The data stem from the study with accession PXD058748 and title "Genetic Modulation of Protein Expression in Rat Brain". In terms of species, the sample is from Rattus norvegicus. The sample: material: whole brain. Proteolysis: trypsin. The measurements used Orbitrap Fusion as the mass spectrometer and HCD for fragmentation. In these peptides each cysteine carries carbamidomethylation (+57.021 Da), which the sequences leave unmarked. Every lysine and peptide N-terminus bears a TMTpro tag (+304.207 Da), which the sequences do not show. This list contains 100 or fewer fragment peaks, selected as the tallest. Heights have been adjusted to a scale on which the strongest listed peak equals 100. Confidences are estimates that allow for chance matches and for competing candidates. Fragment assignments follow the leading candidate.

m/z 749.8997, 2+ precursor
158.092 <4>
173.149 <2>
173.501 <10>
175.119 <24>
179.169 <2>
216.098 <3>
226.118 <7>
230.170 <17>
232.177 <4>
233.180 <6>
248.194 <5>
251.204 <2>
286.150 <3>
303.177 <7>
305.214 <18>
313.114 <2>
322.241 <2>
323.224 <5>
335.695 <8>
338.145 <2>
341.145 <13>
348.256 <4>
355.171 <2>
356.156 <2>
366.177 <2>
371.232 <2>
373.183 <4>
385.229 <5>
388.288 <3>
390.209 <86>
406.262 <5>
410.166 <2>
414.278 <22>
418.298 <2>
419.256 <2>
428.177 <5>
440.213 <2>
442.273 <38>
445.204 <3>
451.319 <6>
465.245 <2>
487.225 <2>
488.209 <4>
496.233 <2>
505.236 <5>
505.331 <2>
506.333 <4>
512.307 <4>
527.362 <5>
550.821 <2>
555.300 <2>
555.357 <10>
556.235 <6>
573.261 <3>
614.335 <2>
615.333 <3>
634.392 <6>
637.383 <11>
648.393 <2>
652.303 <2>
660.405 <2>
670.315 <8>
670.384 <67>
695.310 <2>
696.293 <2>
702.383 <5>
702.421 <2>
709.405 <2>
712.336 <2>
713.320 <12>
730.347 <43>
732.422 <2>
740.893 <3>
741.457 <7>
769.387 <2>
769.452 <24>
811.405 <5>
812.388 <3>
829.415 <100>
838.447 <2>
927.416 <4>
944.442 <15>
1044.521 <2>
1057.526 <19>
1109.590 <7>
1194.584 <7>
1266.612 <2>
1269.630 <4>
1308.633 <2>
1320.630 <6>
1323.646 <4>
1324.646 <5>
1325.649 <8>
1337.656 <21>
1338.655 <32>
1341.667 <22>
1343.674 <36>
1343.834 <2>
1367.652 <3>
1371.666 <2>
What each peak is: 175.119 = y1 +R; 303.177 = y2 +Q; 390.209 = y3 +S; 505.236 = y4 +D; 730.347 = y6 +PQ; 829.415 = y7 +V; 944.442 = y8 +D; 1057.526 = y9 +L; 442.273 = b1 +H; 555.357 = b2 +L; 670.384 = b3 +D; 769.452 = b4 +V; 1109.590 = b7 +PQD; 555.300 = b7(2+); 158.092 = y1-17; 286.150 = y2-17; 373.183 = y3-17; 487.225 = y4-18; 488.209 = y4-17; 712.336 = y6-18; 713.320 = y6-17; 811.405 = y7-18; 812.388 = y7-17; 927.416 = y8-17; 414.278 = a1; 527.362 = a2; 741.457 = a4; 740.893 = prec-18(2+); 216.098 = internal SQ; 226.118 = internal PQ; 341.145 = internal PQD; 428.177 = internal PQDS; 440.213 = internal DVPQ; 556.235 = internal PQDSQ; 305.214 = intact tag
Sequence: HLDVPQDSQR 99%
Modifications: only the fixed ones
Precursor error: -0.8 ppm
Matched intensity: 63%
Protein's organism: Rattus norvegicus
Measured neutral mass: 1497.785 Da